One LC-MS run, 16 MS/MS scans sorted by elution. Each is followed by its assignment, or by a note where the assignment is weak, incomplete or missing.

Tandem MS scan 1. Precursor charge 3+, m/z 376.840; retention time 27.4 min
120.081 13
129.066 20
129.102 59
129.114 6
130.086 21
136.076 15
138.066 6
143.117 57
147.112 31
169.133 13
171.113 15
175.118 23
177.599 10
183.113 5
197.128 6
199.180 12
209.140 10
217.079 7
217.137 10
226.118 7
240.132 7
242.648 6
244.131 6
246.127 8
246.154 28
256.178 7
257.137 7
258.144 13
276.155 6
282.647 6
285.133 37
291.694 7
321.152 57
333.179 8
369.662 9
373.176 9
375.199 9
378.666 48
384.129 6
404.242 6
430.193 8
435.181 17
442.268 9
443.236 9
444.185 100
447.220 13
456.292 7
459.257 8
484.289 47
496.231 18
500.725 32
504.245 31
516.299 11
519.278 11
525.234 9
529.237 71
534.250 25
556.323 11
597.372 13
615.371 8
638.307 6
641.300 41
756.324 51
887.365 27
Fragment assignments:
m/z 175.12: y_1 +R
m/z 246.15: y_2 +A
m/z 375.20: y_3 +E
m/z 504.25: y_4 +E
m/z 641.30: y_5 +H
m/z 321.15: y_5(2+)
m/z 756.32: y_6 +D
m/z 378.67: y_6(2+)
m/z 887.37: y_7 +M
m/z 444.19: y_7(2+)
m/z 500.73: y_8(2+) +I
m/z 529.24: y_9(2+) +G
m/z 129.07: b_2 +AG
m/z 369.66: y_6-H2O(2+)
m/z 435.18: y_7-H2O(2+)
m/z 143.12: internal-GI-CO
m/z 171.11: internal-GI
m/z 384.13: internal-MDH
m/z 129.11: R immonium
Proposed sequence: AGIMDHEEAR
Probability correct: 0.99
PTMs: none; Molecular formula: C45H73N15O17S

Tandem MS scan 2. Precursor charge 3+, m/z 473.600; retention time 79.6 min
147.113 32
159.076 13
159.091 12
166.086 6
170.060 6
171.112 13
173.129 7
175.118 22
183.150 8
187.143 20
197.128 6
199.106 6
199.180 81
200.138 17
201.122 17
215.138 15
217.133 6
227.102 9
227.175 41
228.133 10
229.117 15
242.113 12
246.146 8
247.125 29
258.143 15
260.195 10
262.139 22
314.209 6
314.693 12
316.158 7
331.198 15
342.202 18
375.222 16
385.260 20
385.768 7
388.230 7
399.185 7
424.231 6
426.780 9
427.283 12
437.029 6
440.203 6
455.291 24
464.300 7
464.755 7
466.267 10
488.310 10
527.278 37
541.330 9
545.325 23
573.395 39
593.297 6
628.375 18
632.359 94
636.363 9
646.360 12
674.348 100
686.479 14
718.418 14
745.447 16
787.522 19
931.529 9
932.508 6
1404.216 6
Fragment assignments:
m/z 147.11: y_1 +K
m/z 262.14: y_2 +D
m/z 375.22: y_3 +L
m/z 488.31: y_4 +L
m/z 545.33: y_5 +G
m/z 632.36: y_6 +S
m/z 745.45: y_7 +I
m/z 527.28: b_5
m/z 674.35: b_6 +F
m/z 258.14: internal-ISG
m/z 342.20: internal-LLD
m/z 399.19: internal-PTEA
Proposed sequence: KPTEAFISGLLDK
Probability correct: 0.99
PTMs: none; Molecular formula: C65H107N15O20

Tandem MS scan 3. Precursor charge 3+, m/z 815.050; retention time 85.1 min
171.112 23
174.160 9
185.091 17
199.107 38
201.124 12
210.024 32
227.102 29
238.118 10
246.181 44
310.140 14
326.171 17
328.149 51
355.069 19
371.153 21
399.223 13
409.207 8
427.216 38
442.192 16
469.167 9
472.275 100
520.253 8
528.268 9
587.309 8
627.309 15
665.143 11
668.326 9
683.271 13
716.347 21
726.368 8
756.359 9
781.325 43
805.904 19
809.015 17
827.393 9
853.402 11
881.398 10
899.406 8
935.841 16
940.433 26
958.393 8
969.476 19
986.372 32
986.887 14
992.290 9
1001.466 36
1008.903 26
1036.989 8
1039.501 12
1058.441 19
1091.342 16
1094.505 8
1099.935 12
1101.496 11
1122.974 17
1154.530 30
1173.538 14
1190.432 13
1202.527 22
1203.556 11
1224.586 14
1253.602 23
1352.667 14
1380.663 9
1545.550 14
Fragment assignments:
m/z 1224.59: y_10
m/z 1380.66: y_12 +GV
m/z 756.36: y_13(2+) +M
m/z 805.90: y_14(2+) +V
m/z 1001.47: y_17(2+) +PM[Oxidation]F
m/z 1036.99: y_18(2+) +A
m/z 1094.51: y_19(2+) +D
m/z 1173.54: y_21(2+) +SA
m/z 185.09: b_2 +PS
m/z 371.15: b_4 +AD
m/z 442.19: b_5 +A
m/z 969.48: y_17-CH4SO(2+)
m/z 238.12: b_3-H2O
Proposed sequence: PSADAPM[Oxidation]FVMGVNQDKYDNSLK
Probability correct: 0.80
Alternative assignments: PSADAPMFVM[Oxidation]GVNQDKYDNSLK - 0.05

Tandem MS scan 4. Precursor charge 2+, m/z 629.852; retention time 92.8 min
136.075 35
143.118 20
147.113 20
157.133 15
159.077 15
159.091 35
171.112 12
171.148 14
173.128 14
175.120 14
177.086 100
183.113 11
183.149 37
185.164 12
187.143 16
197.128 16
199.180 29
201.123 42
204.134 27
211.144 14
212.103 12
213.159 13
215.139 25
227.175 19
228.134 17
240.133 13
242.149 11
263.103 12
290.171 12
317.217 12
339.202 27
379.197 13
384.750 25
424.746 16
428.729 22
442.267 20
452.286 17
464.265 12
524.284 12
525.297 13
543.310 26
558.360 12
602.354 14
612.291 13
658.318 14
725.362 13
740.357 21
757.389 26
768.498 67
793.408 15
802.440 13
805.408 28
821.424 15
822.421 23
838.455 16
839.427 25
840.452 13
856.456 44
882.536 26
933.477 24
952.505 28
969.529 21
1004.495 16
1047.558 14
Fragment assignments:
m/z 177.09: y_2 +SA
m/z 290.17: y_3 +L
m/z 228.13: b_2 +LN
m/z 658.32: b_6
m/z 757.39: b_7 +V
m/z 856.46: b_8 +V
m/z 969.53: b_9 +L
m/z 159.08: y_2-H2O
m/z 740.36: b_7-NH3
m/z 838.46: b_8-H2O
m/z 839.43: b_8-NH3
m/z 952.51: b_9-NH3
Proposed sequence: LNSNTQVVLLSA
Probability correct: 0.99
PTMs: none; Molecular formula: C54H95N15O19

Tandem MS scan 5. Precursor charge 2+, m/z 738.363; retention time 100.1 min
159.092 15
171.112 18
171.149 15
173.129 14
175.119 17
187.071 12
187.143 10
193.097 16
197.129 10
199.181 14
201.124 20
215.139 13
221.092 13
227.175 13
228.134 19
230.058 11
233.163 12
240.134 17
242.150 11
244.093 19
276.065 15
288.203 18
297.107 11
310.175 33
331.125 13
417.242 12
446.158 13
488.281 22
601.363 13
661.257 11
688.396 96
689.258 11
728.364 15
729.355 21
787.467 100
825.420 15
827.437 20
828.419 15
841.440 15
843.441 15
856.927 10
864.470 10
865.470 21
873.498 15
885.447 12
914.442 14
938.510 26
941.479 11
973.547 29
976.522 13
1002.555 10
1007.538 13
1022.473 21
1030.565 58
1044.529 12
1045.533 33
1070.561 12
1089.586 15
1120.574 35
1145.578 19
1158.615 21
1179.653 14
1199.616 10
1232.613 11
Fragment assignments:
m/z 175.12: y_1 +R
m/z 288.20: y_2 +L
m/z 417.24: y_3 +E
m/z 488.28: y_4 +A
m/z 601.36: y_5 +L
m/z 688.40: y_6 +S
m/z 787.47: y_7 +V
m/z 973.55: y_8 +W
m/z 1030.57: y_9 +G
m/z 1145.58: y_10 +D
m/z 1232.61: y_11 +S
m/z 244.09: b_3 +AGD
m/z 331.13: b_4 +S
m/z 446.16: b_5 +D
m/z 689.26: b_7 +GW
m/z 661.26: a_7
m/z 729.36: parent-H2O(2+)
m/z 159.09: W immonium
Proposed sequence: AGDSDGWVSLAELR
Probability correct: 0.90
PTMs: none; Molecular formula: C63H98N18O23

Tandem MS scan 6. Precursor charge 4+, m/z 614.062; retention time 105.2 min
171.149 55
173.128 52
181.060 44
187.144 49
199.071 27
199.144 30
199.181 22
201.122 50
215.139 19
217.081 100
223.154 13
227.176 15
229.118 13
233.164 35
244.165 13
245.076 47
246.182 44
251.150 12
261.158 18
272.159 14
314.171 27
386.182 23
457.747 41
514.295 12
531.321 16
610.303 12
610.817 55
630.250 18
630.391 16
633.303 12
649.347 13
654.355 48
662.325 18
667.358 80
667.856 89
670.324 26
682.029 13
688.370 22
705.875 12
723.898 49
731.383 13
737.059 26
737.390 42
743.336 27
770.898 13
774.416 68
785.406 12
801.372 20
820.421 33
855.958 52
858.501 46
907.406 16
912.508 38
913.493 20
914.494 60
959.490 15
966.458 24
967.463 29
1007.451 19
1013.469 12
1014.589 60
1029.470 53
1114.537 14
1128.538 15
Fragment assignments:
m/z 246.18: y_2 +VK
m/z 610.82: y_10(2+)
m/z 667.36: y_11(2+) +I
m/z 723.90: y_12(2+) +L
m/z 774.42: y_13(2+) +T
m/z 855.96: y_14(2+) +Y
m/z 912.51: y_15(2+) +L
m/z 654.36: y_16(3+) +H
m/z 737.06: y_18(3+) +FT
m/z 245.08: b_2 +DE
m/z 630.25: b_5 +FTH
m/z 743.34: b_6 +L
m/z 1007.45: b_8 +YT
m/z 217.08: a_2
m/z 386.18: internal-FTH
m/z 667.86: y_11(2+)+i
m/z 737.39: y_18(3+)+i
Proposed sequence: DEFTHLYTLIVRPDNTYEVK
Probability correct: 0.90
PTMs: none; Molecular formula: C112H169N27O35

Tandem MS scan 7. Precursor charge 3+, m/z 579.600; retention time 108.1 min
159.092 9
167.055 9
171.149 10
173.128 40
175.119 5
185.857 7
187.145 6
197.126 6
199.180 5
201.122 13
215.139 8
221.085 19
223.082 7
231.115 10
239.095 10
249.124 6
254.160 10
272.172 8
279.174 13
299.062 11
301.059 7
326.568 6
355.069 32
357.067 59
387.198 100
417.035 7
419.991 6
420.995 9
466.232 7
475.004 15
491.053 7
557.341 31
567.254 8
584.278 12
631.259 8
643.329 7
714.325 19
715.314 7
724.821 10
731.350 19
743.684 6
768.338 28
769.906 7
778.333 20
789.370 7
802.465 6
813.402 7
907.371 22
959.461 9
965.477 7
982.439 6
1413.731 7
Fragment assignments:
m/z 387.20: y_3 +PRD
m/z 631.26: y_5 +ED
m/z 778.33: y_6 +F
m/z 907.37: y_7 +E
m/z 584.28: b_6
m/z 731.35: b_7 +F
m/z 959.46: b_9 +VE
m/z 567.25: b_6-NH3
m/z 714.33: b_7-NH3
m/z 813.40: b_8-NH3
Proposed sequence: NPPGFAFVEFEDPRD
Probability correct: 0.90
PTMs: none; Molecular formula: C80H109N19O25

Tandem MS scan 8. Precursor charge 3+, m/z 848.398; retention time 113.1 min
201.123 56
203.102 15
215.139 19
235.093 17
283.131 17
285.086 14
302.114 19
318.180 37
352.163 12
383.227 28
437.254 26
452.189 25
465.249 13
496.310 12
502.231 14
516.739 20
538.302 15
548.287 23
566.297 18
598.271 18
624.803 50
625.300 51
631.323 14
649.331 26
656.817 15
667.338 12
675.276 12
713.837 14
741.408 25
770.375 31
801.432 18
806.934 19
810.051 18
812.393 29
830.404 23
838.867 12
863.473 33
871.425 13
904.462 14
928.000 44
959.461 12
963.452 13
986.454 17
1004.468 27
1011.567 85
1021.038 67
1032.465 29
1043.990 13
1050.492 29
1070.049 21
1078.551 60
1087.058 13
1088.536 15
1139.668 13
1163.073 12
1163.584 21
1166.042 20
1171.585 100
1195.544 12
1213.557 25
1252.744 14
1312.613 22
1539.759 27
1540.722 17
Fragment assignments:
m/z 235.09: y_2 +TD
m/z 1004.47: y_9
m/z 452.19: b_4
m/z 963.45: b_9
m/z 1050.49: b_10 +S
m/z 1213.56: b_11 +Y
m/z 1312.61: b_12 +V
m/z 656.82: b_12(2+)
m/z 713.84: b_13(2+) +N
m/z 1539.76: b_14 +L
m/z 770.38: b_14(2+)
m/z 675.28: y_6-H2O
m/z 986.45: y_9-H2O
m/z 1032.47: b_10-H2O
m/z 516.74: b_10-H2O(2+)
m/z 1195.54: b_11-H2O
m/z 598.27: b_11-H2O(2+)
m/z 383.23: internal-PTIA
m/z 496.31: internal-PTIAL
Proposed sequence: ADHQPLTEASYVNLPTIALC[Carbamidomethyl]NTD
Probability correct: 0.90
PTMs: carbamidomethylation on C20; Molecular formula: C109H171N29O39S

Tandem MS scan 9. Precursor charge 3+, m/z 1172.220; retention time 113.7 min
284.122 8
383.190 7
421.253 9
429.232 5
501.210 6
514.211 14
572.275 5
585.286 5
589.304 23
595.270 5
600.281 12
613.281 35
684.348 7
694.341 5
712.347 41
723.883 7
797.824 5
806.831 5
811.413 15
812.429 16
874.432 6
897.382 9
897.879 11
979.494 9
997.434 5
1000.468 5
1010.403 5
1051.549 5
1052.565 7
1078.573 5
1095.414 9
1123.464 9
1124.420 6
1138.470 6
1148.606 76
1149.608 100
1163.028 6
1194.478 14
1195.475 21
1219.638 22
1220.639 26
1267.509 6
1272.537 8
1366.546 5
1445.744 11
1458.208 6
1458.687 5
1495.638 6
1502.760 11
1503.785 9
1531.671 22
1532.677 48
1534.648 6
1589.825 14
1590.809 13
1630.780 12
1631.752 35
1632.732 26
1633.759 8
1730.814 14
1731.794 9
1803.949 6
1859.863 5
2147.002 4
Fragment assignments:
m/z 979.49: y_8
m/z 1078.57: y_9 +V
m/z 1149.61: y_10 +A
m/z 1220.64: y_11 +A
m/z 1445.74: y_13 +PQ
m/z 1502.76: y_14 +G
m/z 1589.83: y_15 +S
m/z 1803.95: y_17 +TI
m/z 1458.21: y_27(2+)
m/z 501.21: b_5
m/z 600.28: b_6 +V
m/z 1267.51: b_12
m/z 806.83: b_15(2+) +EDT
m/z 1051.55: y_20-NH3(2+)
m/z 797.82: b_15-H2O(2+)
m/z 897.88: b_17-H2O(2+)
Proposed sequence: C[Carbamidomethyl]PSGVVPAC[Carbamidomethyl]HN[Deamidated]SEDTVTISGPQAAVSEFVEQLK
Probability correct: 0.65
Alternative assignments: C[Carbamidomethyl]PSGVVPAC[Carbamidomethyl]HNSEDTVTISGPQAAVSEFVEQLK with an M+1 precursor - 0.20
Source protein: Fatty acid synthase (Fasn, G3GXD7); Protein positions: 634-666; Organism: Cricetulus griseus

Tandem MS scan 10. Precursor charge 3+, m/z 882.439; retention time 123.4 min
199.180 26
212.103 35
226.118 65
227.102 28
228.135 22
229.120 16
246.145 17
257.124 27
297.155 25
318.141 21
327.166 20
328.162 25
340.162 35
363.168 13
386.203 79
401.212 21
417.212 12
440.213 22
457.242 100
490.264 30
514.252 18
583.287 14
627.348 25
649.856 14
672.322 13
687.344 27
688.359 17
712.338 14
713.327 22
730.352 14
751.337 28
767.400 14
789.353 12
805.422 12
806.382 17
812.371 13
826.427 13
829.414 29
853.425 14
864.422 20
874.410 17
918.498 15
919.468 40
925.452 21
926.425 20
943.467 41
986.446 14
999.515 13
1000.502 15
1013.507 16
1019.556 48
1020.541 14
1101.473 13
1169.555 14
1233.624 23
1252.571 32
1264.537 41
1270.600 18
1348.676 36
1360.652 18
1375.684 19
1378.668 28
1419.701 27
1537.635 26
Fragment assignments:
m/z 246.15: y_2 +QV
m/z 457.24: y_4 +PN
m/z 1375.68: y_13
m/z 257.12: b_2 +QQ
m/z 583.29: b_5 +PTQ
m/z 730.35: b_6 +F
m/z 829.41: b_7 +V
m/z 943.47: b_8 +N
m/z 1169.56: b_10 +PE
m/z 1270.60: b_11 +T
m/z 228.14: y_2-H2O
m/z 229.12: y_2-NH3
m/z 440.21: y_4-NH3
m/z 712.34: b_6-H2O
m/z 713.33: b_6-NH3
m/z 925.45: b_8-H2O
m/z 926.43: b_8-NH3
m/z 1252.57: b_11-H2O
m/z 327.17: internal-QPT
m/z 340.16: internal-PNQ
m/z 417.21: internal-PGYV
m/z 687.34: internal-PTQFVN
Proposed sequence: QQPTQFVNPETPGYVGFANLPNQV
Probability correct: 0.90
PTMs: none; Molecular formula: C120H177N31O37; Source protein: Septin (Septin2, A0A8C2LWT2); Protein positions: 4-27; Organism: Cricetulus griseus

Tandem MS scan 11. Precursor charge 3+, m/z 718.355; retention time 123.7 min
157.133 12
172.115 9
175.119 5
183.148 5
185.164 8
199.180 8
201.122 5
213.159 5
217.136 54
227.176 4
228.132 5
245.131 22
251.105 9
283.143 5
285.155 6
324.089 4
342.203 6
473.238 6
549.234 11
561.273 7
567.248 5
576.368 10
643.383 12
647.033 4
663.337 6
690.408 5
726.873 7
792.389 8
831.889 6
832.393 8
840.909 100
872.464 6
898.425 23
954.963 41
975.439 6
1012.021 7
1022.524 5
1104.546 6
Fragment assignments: no ion series assigned
Proposed sequence: none found

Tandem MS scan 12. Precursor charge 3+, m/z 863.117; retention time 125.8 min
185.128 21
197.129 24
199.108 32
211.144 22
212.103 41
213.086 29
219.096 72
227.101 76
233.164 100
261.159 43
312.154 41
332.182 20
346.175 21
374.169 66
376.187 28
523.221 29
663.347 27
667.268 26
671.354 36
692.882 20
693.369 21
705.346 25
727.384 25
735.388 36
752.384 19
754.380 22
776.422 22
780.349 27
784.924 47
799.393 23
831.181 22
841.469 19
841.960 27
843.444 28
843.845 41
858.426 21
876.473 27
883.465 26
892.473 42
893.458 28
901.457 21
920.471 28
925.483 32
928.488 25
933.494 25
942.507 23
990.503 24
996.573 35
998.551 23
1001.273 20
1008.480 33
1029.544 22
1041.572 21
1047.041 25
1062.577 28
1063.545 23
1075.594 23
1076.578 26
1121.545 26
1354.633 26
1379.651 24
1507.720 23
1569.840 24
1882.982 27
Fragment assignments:
m/z 219.10: y_2 +AE
m/z 332.18: y_3 +L
m/z 705.35: y_6 +PEF
m/z 261.16: b_2 +IF
m/z 376.19: b_3 +D
m/z 671.35: b_12(2+)
m/z 735.39: b_13(2+) +Q
m/z 784.92: b_14(2+) +V
m/z 841.47: b_15(2+) +L
m/z 1882.98: b_17 +SN
m/z 1569.84: y_14-NH3
m/z 776.42: b_14-NH3(2+)
m/z 876.47: b_16-NH3(2+)
m/z 933.49: b_17-NH3(2+)
m/z 233.16: a_2
m/z 374.17: internal-PEF
Proposed sequence: IFDANTKPNLNLQVLSNPEFLAE
Probability correct: 0.90
PTMs: none; Molecular formula: C117H183N29O37

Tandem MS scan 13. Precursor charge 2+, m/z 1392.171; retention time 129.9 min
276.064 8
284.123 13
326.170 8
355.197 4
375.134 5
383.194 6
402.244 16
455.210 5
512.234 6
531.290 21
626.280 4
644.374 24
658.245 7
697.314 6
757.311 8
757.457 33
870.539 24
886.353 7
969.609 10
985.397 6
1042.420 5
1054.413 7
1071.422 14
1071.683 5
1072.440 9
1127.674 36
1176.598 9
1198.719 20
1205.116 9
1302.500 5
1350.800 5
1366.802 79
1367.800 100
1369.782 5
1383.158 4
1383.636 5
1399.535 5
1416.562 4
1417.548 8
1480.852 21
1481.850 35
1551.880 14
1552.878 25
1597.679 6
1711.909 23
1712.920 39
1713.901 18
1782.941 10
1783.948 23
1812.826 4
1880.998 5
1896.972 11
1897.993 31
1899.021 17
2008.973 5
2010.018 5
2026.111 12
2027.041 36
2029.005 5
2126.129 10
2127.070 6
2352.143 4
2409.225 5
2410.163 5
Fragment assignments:
m/z 402.24: y_3 +NLR
m/z 531.29: y_4 +E
m/z 644.37: y_5 +L
m/z 757.46: y_6 +L
m/z 870.54: y_7 +I
m/z 969.61: y_8 +V
m/z 1127.67: y_10 +GT
m/z 1198.72: y_11 +A
m/z 1366.80: y_13 +PA
m/z 1481.85: y_14 +N[Deamidated]
m/z 1552.88: y_15 +A
m/z 1712.92: y_16 +C[Carbamidomethyl]
m/z 1783.95: y_17 +A
m/z 1897.99: y_18 +N
m/z 2027.04: y_19 +E
m/z 2126.13: y_20 +V
m/z 2352.14: y_22 +PE
m/z 1176.60: y_22(2+)
m/z 2409.23: y_23 +G
m/z 1205.12: y_23(2+)
m/z 276.06: b_2 +DC[Carbamidomethyl]
m/z 375.13: b_3 +V
m/z 658.25: b_6 +GPE
m/z 757.31: b_7 +V
m/z 886.35: b_8 +E
m/z 1071.42: b_10 +NA
m/z 1302.50: b_12 +C[Carbamidomethyl]A
m/z 1417.55: b_13 +N[Deamidated]
m/z 2008.97: y_19-H2O
m/z 2010.02: y_19-NH3
m/z 1054.41: b_10-NH3
m/z 1399.54: b_13-H2O
m/z 1383.16: parent-H2O(2+)
m/z 1383.64: parent-NH3(2+)
m/z 284.12: internal-GPE
m/z 326.17: internal-PEV
m/z 383.19: internal-VGPE
m/z 1367.80: y_13+i
Proposed sequence: DC[Carbamidomethyl]VGPEVENAC[Carbamidomethyl]AN[Deamidated]PAAGTVILLENLR
Probability correct: 0.55
Alternative assignments: DC[Carbamidomethyl]VGPEVEN[Deamidated]AC[Carbamidomethyl]ANPAAGTVILLENLR - 0.40

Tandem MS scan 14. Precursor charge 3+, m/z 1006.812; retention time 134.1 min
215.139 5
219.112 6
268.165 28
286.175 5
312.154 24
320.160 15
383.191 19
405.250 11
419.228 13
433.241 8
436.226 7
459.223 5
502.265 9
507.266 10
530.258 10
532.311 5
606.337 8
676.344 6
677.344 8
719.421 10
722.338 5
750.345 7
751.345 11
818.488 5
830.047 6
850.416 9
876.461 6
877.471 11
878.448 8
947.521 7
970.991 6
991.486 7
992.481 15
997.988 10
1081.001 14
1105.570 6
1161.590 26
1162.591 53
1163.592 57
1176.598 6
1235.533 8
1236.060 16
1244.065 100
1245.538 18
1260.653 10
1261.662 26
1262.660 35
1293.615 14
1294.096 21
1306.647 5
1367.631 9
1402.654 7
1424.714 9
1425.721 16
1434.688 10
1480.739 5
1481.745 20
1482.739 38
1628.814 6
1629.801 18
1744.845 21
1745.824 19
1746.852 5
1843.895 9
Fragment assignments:
m/z 436.23: y_4
m/z 507.27: y_5 +A
m/z 606.34: y_6 +V
m/z 719.42: y_7 +L
m/z 818.49: y_8 +V
m/z 947.52: y_9 +E
m/z 1176.60: y_11 +ND
m/z 1081.00: y_19(2+)
m/z 1244.07: y_22(2+) +PND
m/z 1293.62: y_23(2+) +V
m/z 1402.65: y_25(2+) +AF
m/z 215.14: b_2 +IT
m/z 286.18: b_3 +A
m/z 433.24: b_4 +F
m/z 532.31: b_5 +V
m/z 1235.53: y_22-NH3(2+)
m/z 268.17: b_3-H2O
m/z 405.25: a_4
m/z 320.16: internal-TAF
m/z 419.23: internal-TAFV
Proposed sequence: ITAFVPNDGC[Carbamidomethyl]LNFIEENDEVLVAGFGR and a sodium ion in place of a proton (+21.982 Da), position not fixed by the fragments
Probability correct: 0.40

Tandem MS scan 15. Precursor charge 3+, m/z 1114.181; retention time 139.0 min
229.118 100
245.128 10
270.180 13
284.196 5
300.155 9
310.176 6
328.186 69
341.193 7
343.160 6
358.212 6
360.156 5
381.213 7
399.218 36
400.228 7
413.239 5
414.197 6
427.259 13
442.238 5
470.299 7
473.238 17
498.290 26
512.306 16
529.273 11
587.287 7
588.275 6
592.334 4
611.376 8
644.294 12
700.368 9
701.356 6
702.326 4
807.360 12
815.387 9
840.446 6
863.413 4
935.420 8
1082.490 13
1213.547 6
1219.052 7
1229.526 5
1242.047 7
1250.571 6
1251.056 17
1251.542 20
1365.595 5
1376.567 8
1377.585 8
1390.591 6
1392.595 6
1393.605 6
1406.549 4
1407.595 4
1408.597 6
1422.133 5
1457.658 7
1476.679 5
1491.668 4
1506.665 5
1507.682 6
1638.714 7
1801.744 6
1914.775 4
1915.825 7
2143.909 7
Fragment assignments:
m/z 341.19: y_3 +HGK
m/z 442.24: y_4 +T
m/z 529.27: y_5 +S
m/z 644.29: y_6 +D
m/z 807.36: y_7 +Y
m/z 935.42: y_8 +Q
m/z 1082.49: y_9 +F
m/z 1408.60: y_11 +YM[Dioxidation]
m/z 1801.74: y_14 +YMV
m/z 2143.91: y_17 +DLN
m/z 1251.06: y_20(2+) +PFI
m/z 1365.60: y_22(2+) +ND
m/z 1422.13: y_23(2+) +I
m/z 1457.66: y_24(2+) +A
m/z 229.12: b_2 +VE
m/z 328.19: b_3 +V
m/z 427.26: b_4 +V
m/z 498.29: b_5 +A
m/z 611.38: b_6 +I
m/z 840.45: b_8 +ND
m/z 1242.05: y_20-H2O(2+)
m/z 310.18: b_3-H2O
m/z 470.30: a_5
m/z 245.13: internal-PF
m/z 270.18: internal-VVA
m/z 284.20: internal-VAI
m/z 343.16: internal-IND
m/z 358.21: internal-PFI
m/z 360.16: internal-DPF
m/z 414.20: internal-AIND
m/z 473.24: internal-DPFI
m/z 700.37: internal-PFIDLN
Proposed sequence: VEVVAINDPFIDLNYMVYM[Dioxidation]FQYDSTHGK
Probability correct: 0.60
Alternative assignments: VEVVAINDPFIDLNYM[Dioxidation]VYMFQYDSTHGK - 0.25

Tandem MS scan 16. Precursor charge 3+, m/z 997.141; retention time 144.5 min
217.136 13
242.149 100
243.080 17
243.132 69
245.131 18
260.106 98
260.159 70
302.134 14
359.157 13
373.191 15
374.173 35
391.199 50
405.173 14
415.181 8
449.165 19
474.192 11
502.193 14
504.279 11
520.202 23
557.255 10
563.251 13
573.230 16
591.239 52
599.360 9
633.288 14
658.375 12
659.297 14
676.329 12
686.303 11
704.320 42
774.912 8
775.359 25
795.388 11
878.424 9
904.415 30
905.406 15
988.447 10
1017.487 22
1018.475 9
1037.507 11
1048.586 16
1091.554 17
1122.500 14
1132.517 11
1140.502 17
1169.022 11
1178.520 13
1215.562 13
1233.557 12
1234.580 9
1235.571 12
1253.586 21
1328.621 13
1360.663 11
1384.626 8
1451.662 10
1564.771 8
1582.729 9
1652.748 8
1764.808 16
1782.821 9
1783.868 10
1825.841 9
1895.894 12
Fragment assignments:
m/z 260.16: y_2 +QL
m/z 391.20: y_3 +M
m/z 504.28: y_4 +I
m/z 405.17: b_4
m/z 520.20: b_5 +D
m/z 591.24: b_6 +A
m/z 704.32: b_7 +I
m/z 775.36: b_8 +A
m/z 1017.49: b_10 +EL
m/z 1132.52: b_11 +D
m/z 1233.56: b_12 +T
m/z 242.15: y_2-H2O
m/z 243.13: y_2-NH3
m/z 373.19: y_3-H2O
m/z 374.17: y_3-NH3
m/z 502.19: b_5-H2O
m/z 573.23: b_6-H2O
m/z 686.30: b_7-H2O
m/z 1215.56: b_12-H2O
m/z 1328.62: b_13-H2O
m/z 1178.52: b_22-NH3(2+)
m/z 1234.58: b_23-H2O(2+)
m/z 676.33: a_7
m/z 217.14: internal-IM-CO
m/z 245.13: internal-IM
m/z 260.11: internal-MQ
m/z 415.18: internal-DDAI
m/z 449.17: internal-AFDD
Proposed sequence: AAFDDAIAELDTLSEESYKDSTLIMQL
Probability correct: 0.99
PTMs: none; Molecular formula: C130H205N29O49S; Source protein: 14-3-3 protein epsilon (LOC100753603, A0A8C2LRM9); Protein positions: 197-223; Organism: Cricetulus griseus

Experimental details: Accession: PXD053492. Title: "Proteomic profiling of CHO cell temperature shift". Organism(s): Cricetulus griseus. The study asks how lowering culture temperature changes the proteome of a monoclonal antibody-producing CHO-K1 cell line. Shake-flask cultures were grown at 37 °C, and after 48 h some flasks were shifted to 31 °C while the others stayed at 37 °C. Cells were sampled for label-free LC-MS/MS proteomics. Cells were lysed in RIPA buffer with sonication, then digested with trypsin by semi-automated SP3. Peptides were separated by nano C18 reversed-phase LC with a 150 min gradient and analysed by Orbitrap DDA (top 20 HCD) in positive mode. Recorded for this sample: strain: CHO-K1 (monoclonal antibody producing); material: cells; medium: SFM-II; treatment: temperature shift to 31 °C. Protease: trypsin. Instrument = Orbitrap Eclipse; fragmentation = HCD.